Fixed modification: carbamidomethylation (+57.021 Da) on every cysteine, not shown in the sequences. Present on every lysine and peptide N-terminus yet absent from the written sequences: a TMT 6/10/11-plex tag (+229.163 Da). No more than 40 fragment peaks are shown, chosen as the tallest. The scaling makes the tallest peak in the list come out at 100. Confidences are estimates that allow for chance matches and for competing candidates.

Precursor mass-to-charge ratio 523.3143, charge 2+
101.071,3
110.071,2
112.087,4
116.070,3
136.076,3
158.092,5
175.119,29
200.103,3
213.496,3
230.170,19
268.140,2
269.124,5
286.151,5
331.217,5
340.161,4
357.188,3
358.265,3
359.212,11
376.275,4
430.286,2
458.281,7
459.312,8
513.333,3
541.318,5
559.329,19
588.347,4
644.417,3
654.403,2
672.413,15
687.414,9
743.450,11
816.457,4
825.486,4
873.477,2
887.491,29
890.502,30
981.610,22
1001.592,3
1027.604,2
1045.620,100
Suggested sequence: EVTLAQR - almost certain
Modifications: only the fixed ones
Chemical formula: C42[13C]4H81N12[15N]O14
Calculated monoisotopic mass: 1044.6130 Da
Mass error: +1.0 ppm
Share of listed intensity explained: 65%
Backbone bonds with an ion: 6 of 6
Stretches of unproven order: none
Fragment ions: y1 = 175.119, y5 = 588.347, y6 = 687.414, b1 = 359.212, b2 = 458.281, b3 = 559.329, b4 = 672.413, b5 = 743.450, y1-17 = 158.092, y2-17 = 286.151, y3-17 = 357.188, b3-18 = 541.318, b4-18 = 654.403, a1 = 331.217, a2 = 430.286, a4 = 644.417, precursor = 1045.620, imm(Q) = 101.071, imm(R-17) = 112.087, intact tag = 230.170

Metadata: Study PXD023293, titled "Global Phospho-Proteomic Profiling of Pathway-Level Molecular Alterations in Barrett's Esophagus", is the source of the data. The sample was taken from Homo sapiens. The sample: material: esophageal biopsy; multiplexed: Barrett's esophagus, paired adjacent normal and non-Barrett's control biopsies. Proteolysis: trypsin. The peptides were measured on Q Exactive HF-X. Fragment m/z values are singly charged equivalents where a charge could be assigned, and as recorded otherwise.